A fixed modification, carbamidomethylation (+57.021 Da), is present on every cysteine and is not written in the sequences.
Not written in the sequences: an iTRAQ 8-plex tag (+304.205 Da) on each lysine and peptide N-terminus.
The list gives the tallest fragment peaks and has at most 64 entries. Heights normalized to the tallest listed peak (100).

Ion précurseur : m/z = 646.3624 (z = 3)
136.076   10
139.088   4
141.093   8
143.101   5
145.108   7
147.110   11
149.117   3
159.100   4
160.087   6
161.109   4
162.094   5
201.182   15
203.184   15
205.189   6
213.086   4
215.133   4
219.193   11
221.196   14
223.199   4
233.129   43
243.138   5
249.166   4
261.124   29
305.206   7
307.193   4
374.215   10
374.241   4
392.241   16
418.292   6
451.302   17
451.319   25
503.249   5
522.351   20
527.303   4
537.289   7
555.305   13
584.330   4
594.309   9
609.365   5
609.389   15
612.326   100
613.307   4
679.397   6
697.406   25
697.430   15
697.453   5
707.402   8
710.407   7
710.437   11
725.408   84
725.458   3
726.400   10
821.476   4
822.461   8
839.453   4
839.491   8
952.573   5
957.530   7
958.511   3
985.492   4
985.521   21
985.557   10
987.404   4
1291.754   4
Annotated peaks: imm. Y at 136.076, int(PY-CO) at 233.129, int(PY) at 261.124, b1 at 392.241, y1 at 451.319, int(PYIE) at 503.249, y2 at 522.351, a2 at 527.303, b2-H2O at 537.289, b2 at 555.305, a3 at 584.330, b3-H2O at 594.309, y3 at 609.389, b3 at 612.326, b4-H2O at 707.402, y4 at 710.437, b4 at 725.408, y5-H2O at 821.476, b5 at 822.461, y5 at 839.491, y6 at 952.573, a6 at 957.530, b6 at 985.521
Putative peptide: SYGIPYIETSAK (very strong, 99%)
Modified residues: only the fixed ones | Formula: C75[13C]14H141N19[15N]2O26 | Monoisotopic mass: 1936.0767 Da | Precursor error: -5.8 ppm | Matched intensity: 61% | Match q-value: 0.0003 | Species: Mus musculus | Measured neutral mass: 1936.065 Da | Order not fixed by the main ion series: none

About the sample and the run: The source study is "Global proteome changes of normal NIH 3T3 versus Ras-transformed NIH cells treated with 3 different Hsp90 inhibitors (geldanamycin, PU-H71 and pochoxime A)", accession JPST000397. The sample derives from Mus musculus. Experimental condition: material: cultured fibroblast cells; time: 24 h treatment; medium: DMEM with 10% fetal bovine serum; mixed in run: normal NIH-3T3 and Ras-transformed NIH-3T3 cells treated with vehicle (DMSO), geldanamycin, PU-H71 or pochoxime A. Digestion protease: trypsin. The instrument used was TripleTOF 5600.